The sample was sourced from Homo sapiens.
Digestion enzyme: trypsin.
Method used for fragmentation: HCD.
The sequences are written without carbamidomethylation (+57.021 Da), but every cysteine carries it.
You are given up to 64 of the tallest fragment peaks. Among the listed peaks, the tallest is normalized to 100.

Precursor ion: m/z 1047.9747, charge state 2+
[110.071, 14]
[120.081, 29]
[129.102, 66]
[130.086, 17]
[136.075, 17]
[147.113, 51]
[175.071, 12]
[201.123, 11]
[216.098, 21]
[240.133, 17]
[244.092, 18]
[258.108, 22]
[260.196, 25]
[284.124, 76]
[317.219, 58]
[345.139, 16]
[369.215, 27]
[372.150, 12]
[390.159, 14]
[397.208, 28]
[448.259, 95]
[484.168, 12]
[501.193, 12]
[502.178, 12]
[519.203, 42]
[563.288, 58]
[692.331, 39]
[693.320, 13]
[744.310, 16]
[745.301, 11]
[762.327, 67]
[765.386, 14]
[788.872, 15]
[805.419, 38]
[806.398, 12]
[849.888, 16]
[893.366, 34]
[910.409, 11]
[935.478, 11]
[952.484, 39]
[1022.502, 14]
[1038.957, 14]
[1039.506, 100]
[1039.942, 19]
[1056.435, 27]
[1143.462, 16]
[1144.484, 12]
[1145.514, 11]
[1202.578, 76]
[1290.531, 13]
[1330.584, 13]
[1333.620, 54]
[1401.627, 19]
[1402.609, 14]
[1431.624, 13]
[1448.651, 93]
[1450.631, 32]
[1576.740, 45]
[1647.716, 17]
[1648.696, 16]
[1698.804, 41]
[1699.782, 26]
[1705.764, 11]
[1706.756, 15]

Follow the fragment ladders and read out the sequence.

From precursor m/z 1047.9747 and charge 2+, the neutral mass comes to 2093.935 Da.

y fragments, read from the C-terminus, starting with one water and one proton (19.018):
y1 147.113: +128.095 = K
y2 260.196: +113.083 = L/I
y3 317.219: +57.023 = G
y4 448.259: +131.040 = M
y5 563.288: +115.029 = D
y6 692.331: +129.043 = E
y7 805.419: +113.088 = L/I
y8 952.484: +147.065 = F
y9 1039.506: +87.022 = S
y10 1202.578: +163.072 = Y
y11 1333.620: +131.042 = M
y12 1448.651: +115.031 = D
y13 1576.740: +128.089 = K
y14 1705.764: +129.024 = E
Going from the last y ion to the whole peptide (MH+): 389.18 = an unresolved gap

We read the b series from the N-terminus, starting from a proton (1.007):
b2 175.071: +174.064 = perhaps S + S
b4 390.159: +215.088 = a gap that may be N + T, or Q + S (this step gives no order)
b5 519.203: +129.044 = E
b7 762.327: +243.124 = a gap that may be D + K, or R + S (this step gives no order)
b8 893.366: +131.039 = M
b9 1056.435: +163.069 = Y
b10 1143.462: +87.027 = S
b11 1290.531: +147.069 = F

Reading, N- to C-terminus: (174.064 Da)(215.088 Da)EKDMYSFLEDMGLK (unresolved stretches are given as masses). L is written for L/I.

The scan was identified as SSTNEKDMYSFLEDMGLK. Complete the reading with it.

The gap of 174.064 is SS, calculated 174.064.
The gap of 215.088 is TN, calculated 215.091.
Peptide mass: 2093.929 Da (calculated).

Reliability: 99%
What each peak is:
120.081,F immonium
129.102,y1-H2O
130.086,y1-NH3
136.075,Y immonium
147.113,y1
175.071,b2
216.098,int TN
244.092,int NE
258.108,b3-H2O
260.196,y2
317.219,y3
345.139,int TNE
372.150,b4-H2O
390.159,b4
448.259,y4
501.193,b5-H2O
502.178,b5-NH3
519.203,b5
563.288,y5
692.331,y6
744.310,b7-H2O
745.301,b7-NH3
762.327,b7
788.872,y13²⁺
805.419,y7
893.366,b8
910.409,y15²⁺
952.484,y8
1022.502,y9-NH3
1038.957,precursor-H2O²⁺
1039.506,y9
1056.435,b9
1143.462,b10
1202.578,y10
1290.531,b11
1333.620,y11
1431.624,y12-NH3
1448.651,y12
1576.740,y13
1705.764,y14
1706.756,y14 iso1